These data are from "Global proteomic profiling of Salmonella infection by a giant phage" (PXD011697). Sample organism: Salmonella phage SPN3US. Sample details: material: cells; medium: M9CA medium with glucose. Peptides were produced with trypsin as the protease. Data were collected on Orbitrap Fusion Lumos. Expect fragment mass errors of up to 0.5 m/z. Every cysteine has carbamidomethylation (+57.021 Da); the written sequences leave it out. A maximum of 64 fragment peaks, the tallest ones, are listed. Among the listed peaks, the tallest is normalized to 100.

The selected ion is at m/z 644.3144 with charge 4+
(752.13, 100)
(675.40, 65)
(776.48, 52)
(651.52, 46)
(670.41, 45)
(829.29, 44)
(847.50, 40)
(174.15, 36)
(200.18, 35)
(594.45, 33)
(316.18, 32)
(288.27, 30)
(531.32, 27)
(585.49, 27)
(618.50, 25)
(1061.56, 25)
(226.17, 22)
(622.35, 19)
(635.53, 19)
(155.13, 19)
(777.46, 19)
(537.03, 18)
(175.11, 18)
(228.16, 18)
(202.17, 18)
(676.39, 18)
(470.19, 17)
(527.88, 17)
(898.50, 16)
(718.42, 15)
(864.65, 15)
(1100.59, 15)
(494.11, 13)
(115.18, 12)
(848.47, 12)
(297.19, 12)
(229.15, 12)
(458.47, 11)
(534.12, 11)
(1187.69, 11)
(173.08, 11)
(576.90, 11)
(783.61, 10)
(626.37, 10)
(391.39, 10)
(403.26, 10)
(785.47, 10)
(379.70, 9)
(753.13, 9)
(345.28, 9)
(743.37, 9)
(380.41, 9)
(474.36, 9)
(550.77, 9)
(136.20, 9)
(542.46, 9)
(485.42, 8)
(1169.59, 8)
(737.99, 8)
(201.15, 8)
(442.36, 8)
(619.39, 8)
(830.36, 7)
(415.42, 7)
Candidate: VETHNHPTAISPW[+31.9898]PGAATGSGGEIR
Posterior probability: 0.85
Modifications: dioxidation on W13
Molecular formula: C110H168N34O38
Calculated mass: 2573.2259 Da
Bond coverage: 12 of 24
Order not fixed by the main ion series: V1-H6, P7-I10, P12-W13, P14-G15, G22-E23, I24-R25
What each peak is:
288.27	y2
474.36	y4
531.32	y5
618.50	y6
675.40	y7
776.48	y8
847.50	y9
537.03	y12²⁺
737.99	y15²⁺
718.42	b6
1100.59	b10
550.77	b10²⁺
1187.69	b11
594.45	b11²⁺
752.13	b13²⁺
829.29	b15²⁺
864.65	b16²⁺
415.42	y9-H2O²⁺
785.47	y16-H2O²⁺
898.50	b8-H2O
1169.59	b11-H2O
619.39	y6 M+1
676.39	y7 M+1
777.46	y8 M+1
848.47	y9 M+1